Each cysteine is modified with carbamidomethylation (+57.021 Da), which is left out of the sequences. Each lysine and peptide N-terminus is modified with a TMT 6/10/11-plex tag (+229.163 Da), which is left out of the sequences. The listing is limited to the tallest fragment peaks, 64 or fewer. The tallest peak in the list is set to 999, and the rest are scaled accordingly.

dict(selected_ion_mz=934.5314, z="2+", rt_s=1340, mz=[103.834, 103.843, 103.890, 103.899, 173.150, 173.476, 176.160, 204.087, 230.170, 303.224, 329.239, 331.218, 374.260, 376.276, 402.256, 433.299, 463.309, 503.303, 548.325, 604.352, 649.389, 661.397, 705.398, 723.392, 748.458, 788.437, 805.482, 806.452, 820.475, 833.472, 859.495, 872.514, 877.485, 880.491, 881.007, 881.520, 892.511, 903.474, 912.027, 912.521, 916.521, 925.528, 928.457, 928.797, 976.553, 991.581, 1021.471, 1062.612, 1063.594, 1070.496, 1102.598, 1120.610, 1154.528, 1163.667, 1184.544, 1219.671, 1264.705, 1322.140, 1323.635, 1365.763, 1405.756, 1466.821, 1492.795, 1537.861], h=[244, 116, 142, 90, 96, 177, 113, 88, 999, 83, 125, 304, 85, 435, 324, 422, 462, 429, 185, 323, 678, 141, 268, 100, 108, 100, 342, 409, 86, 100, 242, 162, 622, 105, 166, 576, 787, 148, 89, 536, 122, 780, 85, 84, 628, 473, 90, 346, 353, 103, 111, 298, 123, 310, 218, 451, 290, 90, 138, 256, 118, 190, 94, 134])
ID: TATTTTAVSGVWSK, probability 99%
Calculated mass: 1867.0457 Da
Precursor mass error: +1.4 ppm
Matched intensity: 69%
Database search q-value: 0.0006
Protein match: Pherophorin domain-containing protein (CHLRE_09g396100v5, A0A2K3DD77)
Protein positions: 95-108
Protein's organism: Chlamydomonas reinhardtii
Measured neutral mass: 1867.048 Da
Order not shown by the fragments: none
Explained peaks: 230.170 intact tag | 303.224 a1 | 331.218 b1 | 374.260 a2 | 376.276 y1 | 402.256 b2 | 463.309 y2 | 503.303 b3 | 604.352 b4 | 649.389 y3 | 705.398 b5 | 748.458 y4 | 788.437 b6-H2O | 805.482 y5 | 806.452 b6 | 877.485 b7 | 892.511 y6 | 925.528 parent-H2O++ | 976.553 b8 | 991.581 y7 | 1062.612 y8 | 1063.594 b9 | 1102.598 b10-H2O | 1120.610 b10 | 1163.667 y9 | 1219.671 b11 | 1264.705 y10 | 1365.763 y11 | 1405.756 b12 | 1466.821 y12 | 1492.795 b13 | 1537.861 y13

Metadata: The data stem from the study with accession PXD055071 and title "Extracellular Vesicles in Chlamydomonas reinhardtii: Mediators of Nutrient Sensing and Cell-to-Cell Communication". The sample was sourced from Chlamydomonas reinhardtii. Sample details: material: extracellular vesicles from culture medium. Digestion protease: trypsin. MS/MS on Orbitrap Fusion, fragmentation by HCD.